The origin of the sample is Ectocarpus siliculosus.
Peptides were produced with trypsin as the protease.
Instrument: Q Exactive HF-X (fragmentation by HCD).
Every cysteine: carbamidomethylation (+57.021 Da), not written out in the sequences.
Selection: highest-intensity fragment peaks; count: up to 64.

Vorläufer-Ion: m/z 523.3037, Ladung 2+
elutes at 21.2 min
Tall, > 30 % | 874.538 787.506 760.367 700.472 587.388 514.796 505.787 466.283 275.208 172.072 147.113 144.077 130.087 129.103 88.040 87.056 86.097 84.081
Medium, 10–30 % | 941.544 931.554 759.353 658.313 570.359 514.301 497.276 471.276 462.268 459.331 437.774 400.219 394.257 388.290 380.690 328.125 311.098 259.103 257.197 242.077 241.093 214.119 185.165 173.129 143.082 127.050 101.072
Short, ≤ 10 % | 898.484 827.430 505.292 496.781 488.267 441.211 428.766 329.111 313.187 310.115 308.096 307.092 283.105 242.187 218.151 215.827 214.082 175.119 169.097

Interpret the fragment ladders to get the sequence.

The precursor ion at m/z 523.3037 carries charge 2+, so its neutral mass is 1044.593 Da.

From a start of water plus a proton (19.018), the y ions read from the C-terminal end:
y1 147.113: +128.095 = K
y2 275.208: +128.095 = K
y3 388.290: +113.082 = L/I
y4 459.331: +71.041 = A
y5 587.388: +128.057 = Q
y6 700.472: +113.084 = L/I
y7 787.506: +87.034 = S
y8 874.538: +87.032 = S
y9 931.554: +57.016 = G
Intact peptide (MH+) less the final y ion: 114.05 = N

b series, read from the N-terminus, beginning at a proton (1.007):
b2 172.072: +171.065 = a gap (could be G + N, in either order)
b3 259.103: +87.031 = S
b(n) 658.313: +399.210 = an unread stretch
Whole peptide (MH+, less water) minus the last b ion: 369.28 = an unread stretch

Calculated mass 1044.593 Da; matched peptide NGSSIQAIKK. The ladders do not distinguish L from I.

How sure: 0.99
Fragment matches:
84.081 K-NH3 immonium
86.097 L/I immonium
87.056 a1
101.072 Q immonium
129.103 y1-H2O
130.087 y1-NH3
144.077 a2
147.113 y1
172.072 b2
241.093 b3-H2O
242.077 b3-NH3
242.187 int. IK
257.197 y2-H2O
259.103 b3
275.208 y2
313.187 int. IQA
328.125 b4-H2O
329.111 b4-NH3
388.290 y3
394.257 y7²⁺
400.219 int. SIQA
428.766 y8-H2O²⁺
437.774 y8²⁺
441.211 b5-H2O
459.331 y4
466.283 y9²⁺
514.301 parent-H2O²⁺
514.796 parent-NH3²⁺
570.359 y5-NH3
587.388 y5
658.313 b7
700.472 y6
787.506 y7
874.538 y8
931.554 y9